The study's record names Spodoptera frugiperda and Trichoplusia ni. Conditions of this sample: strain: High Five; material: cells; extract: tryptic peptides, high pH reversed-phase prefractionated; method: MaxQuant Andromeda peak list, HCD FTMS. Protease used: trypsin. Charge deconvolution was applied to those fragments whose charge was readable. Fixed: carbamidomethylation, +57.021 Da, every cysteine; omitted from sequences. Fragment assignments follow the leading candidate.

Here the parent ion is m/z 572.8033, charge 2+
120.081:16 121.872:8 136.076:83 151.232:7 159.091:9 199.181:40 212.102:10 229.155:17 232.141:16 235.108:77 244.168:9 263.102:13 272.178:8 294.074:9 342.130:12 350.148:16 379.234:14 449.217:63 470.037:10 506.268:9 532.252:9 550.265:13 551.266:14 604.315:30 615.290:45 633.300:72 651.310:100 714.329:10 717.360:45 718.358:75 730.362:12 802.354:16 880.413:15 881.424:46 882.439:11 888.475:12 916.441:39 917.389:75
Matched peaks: 229.155 -> y2 | 350.148 -> b3 | 449.217 -> b4 | 550.265 -> b5 | 651.310 -> b6 | 916.441 -> b9 | 379.234 -> y4-H2O | 532.252 -> b5-H2O | 633.300 -> b6-H2O | 730.362 -> b7-H2O | 506.268 -> b10-H2O²⁺
Ranked matches:
1) [Gln->pyro-Glu]-QTHVTTPPALP - firm
Modified residues: cyclisation to pyroglutamate on the N-terminus
Chemical formula: C52H81N13O16
Calculated monoisotopic mass: 1143.5924 Da
Bonds covered: 5 of 10
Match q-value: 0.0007
Measured neutral mass: 1143.592 Da
Order not fixed by the main ion series: Q1-H3, P7-A9, L10-P11